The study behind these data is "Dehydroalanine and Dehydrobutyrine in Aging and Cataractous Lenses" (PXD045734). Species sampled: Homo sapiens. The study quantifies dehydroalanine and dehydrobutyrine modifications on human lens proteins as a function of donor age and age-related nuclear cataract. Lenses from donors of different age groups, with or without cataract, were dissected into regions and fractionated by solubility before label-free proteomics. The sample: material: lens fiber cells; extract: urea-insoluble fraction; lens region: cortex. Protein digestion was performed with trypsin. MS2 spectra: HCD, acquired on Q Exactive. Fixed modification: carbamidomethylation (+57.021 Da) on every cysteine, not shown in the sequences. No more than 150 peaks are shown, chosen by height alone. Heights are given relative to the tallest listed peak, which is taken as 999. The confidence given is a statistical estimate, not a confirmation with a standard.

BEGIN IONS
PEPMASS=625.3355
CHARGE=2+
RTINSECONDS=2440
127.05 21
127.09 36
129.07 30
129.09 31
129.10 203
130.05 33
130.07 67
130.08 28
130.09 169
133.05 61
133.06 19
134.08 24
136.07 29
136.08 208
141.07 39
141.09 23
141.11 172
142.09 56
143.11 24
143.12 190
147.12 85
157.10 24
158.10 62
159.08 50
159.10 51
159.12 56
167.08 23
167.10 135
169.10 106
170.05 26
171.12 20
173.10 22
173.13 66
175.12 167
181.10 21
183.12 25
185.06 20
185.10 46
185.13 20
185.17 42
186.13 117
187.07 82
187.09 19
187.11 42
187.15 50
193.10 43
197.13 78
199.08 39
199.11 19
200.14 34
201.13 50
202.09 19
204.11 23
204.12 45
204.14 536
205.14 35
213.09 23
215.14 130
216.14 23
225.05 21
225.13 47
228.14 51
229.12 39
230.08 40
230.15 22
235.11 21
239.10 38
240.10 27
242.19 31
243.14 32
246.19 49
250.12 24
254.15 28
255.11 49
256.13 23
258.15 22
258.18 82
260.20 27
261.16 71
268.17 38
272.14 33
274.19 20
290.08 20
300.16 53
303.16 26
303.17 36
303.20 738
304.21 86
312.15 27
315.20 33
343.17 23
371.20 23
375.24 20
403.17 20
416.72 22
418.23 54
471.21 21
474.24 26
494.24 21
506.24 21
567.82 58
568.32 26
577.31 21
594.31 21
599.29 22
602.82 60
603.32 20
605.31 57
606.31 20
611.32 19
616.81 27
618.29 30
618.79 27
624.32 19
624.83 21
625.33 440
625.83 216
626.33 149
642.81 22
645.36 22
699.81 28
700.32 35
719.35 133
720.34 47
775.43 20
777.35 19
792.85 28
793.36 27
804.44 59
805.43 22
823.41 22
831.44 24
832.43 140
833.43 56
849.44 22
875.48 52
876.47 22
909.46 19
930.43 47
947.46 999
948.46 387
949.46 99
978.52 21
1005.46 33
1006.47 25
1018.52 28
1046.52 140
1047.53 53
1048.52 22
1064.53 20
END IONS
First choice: unidentified
Precursor neutral mass: 1248.656 Da